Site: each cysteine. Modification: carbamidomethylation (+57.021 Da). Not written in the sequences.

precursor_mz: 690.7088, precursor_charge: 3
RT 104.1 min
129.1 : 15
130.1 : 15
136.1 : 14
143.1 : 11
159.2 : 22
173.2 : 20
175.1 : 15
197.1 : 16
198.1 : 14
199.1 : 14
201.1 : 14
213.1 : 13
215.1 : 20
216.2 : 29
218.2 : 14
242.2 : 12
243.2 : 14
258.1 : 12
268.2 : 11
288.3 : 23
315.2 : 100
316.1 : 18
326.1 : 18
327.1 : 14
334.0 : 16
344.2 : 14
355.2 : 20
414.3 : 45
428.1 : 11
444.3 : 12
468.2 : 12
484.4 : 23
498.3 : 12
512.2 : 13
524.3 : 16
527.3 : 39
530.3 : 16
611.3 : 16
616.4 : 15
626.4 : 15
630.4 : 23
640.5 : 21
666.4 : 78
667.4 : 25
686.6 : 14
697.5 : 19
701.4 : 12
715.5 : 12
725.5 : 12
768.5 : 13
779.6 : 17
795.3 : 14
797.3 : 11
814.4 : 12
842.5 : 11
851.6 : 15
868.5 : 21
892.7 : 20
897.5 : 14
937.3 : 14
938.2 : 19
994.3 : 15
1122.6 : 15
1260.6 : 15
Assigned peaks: 218.2 [y2 +AK]; 315.2 [y3 +P]; 414.3 [y4 +V]; 527.3 [y5 +L]; 626.4 [y6 +V]; 697.5 [y7 +A]; 768.5 [y8 +A]; 897.5 [y9 +E]; 243.2 [b2 +EL]; 344.2 [b3 +T]; 530.3 [b4 +W]; 129.1 [y1-H2O]; 130.1 [y1-NH3]; 201.1 [y2-NH3]; 326.1 [b3-H2O]; 611.3 [b5-H2O]; 215.1 [a2]; 159.2 [immonium W]
Top hit: ELTWVTTAGDVEAAVLVPAK - confident
Mods: none | Elemental formula: C94H152N22O30 | Calculated monoisotopic mass: 2069.1045 Da | Precursor error: +0.0 ppm | Bonds covered: 11 of 19 | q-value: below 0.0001 | Residues the ladder does not order: E1-L2, V5-V11, A19-K20

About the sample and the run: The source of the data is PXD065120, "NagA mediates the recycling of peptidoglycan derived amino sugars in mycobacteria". The analysed material came from Mycolicibacterium smegmatis. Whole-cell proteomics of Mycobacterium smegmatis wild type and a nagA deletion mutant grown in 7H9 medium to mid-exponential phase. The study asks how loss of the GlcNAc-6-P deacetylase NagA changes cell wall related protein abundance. The sample: material: whole cells; medium: Middlebrook 7H9; time: mid-exponential phase (OD600 0.8); genotype: nagA deletion mutant. Digestion of the proteins employed trypsin. Recorded on Orbitrap Fusion. Expect fragment mass errors of up to 0.5 m/z.